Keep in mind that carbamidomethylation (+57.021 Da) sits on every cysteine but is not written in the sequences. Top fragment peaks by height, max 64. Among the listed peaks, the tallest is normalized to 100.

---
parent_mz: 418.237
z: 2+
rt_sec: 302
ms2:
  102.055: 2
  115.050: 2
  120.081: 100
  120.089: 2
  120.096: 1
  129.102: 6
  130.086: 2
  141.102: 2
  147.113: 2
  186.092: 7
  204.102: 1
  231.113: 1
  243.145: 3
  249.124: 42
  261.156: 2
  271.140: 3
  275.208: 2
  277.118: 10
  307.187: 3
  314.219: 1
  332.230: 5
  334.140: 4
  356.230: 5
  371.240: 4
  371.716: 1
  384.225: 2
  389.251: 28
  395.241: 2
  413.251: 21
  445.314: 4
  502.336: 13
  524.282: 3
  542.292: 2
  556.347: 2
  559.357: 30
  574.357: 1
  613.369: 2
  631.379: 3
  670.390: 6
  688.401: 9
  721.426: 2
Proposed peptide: FEKNGIK
Chance of being right: 0.75
Observed mass: 834.459 Da
Ions assigned:
102.055	imm(E)
120.081	imm(F)
129.102	y1-H2O
130.086	y1-NH3
147.113	y1
243.145	internal-KN
249.124	a2
277.118	b2
413.251	y4-H2O
559.357	y5
670.390	y6-H2O
688.401	y6

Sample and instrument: The sample material stems from Mus musculus. Digest: trypsin. Fragment spectra were generated by HCD and measured on Orbitrap Fusion.